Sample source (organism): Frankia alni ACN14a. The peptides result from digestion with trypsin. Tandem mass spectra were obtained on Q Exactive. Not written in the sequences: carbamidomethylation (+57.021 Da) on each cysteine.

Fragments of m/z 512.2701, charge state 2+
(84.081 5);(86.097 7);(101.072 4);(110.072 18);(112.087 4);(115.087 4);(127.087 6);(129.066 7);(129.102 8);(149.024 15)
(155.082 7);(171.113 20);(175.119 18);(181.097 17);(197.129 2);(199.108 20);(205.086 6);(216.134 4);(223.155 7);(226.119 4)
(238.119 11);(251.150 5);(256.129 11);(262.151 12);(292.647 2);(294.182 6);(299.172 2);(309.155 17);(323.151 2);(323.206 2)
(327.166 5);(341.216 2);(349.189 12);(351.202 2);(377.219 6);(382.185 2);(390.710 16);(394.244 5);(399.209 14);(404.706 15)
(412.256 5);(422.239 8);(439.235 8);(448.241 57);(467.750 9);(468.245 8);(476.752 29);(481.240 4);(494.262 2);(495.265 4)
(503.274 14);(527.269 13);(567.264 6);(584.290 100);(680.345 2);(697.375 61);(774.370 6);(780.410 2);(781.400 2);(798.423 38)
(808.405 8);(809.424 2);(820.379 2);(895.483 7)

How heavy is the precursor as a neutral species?
From (m/z − 1.00728) × 2 we get 1022.526 Da.

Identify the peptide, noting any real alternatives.
AGPTLGQHSR (99%)

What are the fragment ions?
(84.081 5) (unassigned);(86.097 7) (immonium L/I);(101.072 4) (a2);(110.072 18) (immonium H);(112.087 4) (immonium R-NH3);(115.087 4) (unassigned);(127.087 6) (internal-GP-CO);(129.066 7) (b2);(129.102 8) (unassigned);(149.024 15) (unassigned)
(155.082 7) (internal-GP);(171.113 20) (internal-LG);(175.119 18) (y1);(181.097 17) (internal-PT-H2O);(197.129 2) (unassigned);(199.108 20) (internal-PT);(205.086 6) (unassigned);(216.134 4) (unassigned);(223.155 7) (unassigned);(226.119 4) (b3)
(238.119 11) (internal-GPT-H2O);(251.150 5) (unassigned);(256.129 11) (internal-GPT);(262.151 12) (y2);(292.647 2) (y5++);(294.182 6) (unassigned);(299.172 2) (a4);(309.155 17) (b4-H2O);(323.151 2) (unassigned);(323.206 2) (unassigned)
(327.166 5) (b4);(341.216 2) (unassigned);(349.189 12) (y6++);(351.202 2) (unassigned);(377.219 6) (unassigned);(382.185 2) (y3-NH3);(390.710 16) (y7-H2O++);(394.244 5) (unassigned);(399.209 14) (y3);(404.706 15) (unassigned)
(412.256 5) (unassigned);(422.239 8) (b5-H2O);(439.235 8) (y8-H2O++);(448.241 57) (y8++);(467.750 9) (y9-H2O++);(468.245 8) (unassigned);(476.752 29) (y9++);(481.240 4) (unassigned);(494.262 2) (unassigned);(495.265 4) (unassigned)
(503.274 14) (unassigned);(527.269 13) (y4);(567.264 6) (y5-NH3);(584.290 100) (y5);(680.345 2) (y6-NH3);(697.375 61) (y6);(774.370 6) (unassigned);(780.410 2) (y7-H2O);(781.400 2) (y7-NH3);(798.423 38) (y7)
(808.405 8) (unassigned);(809.424 2) (unassigned);(820.379 2) (unassigned);(895.483 7) (y8)

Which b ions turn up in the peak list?
b2, b3 and b4.

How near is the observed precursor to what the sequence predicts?
The error is -0.1 ppm relative to the theoretical m/z of 512.2701.

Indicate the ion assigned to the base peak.
m/z 584.290 is identified as y5, representing the last 5 residues (GQHSR), charge 1+.

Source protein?
Formyl-CoA transferase (FRAAL0382, Q0RTP0), residues 381 to 390.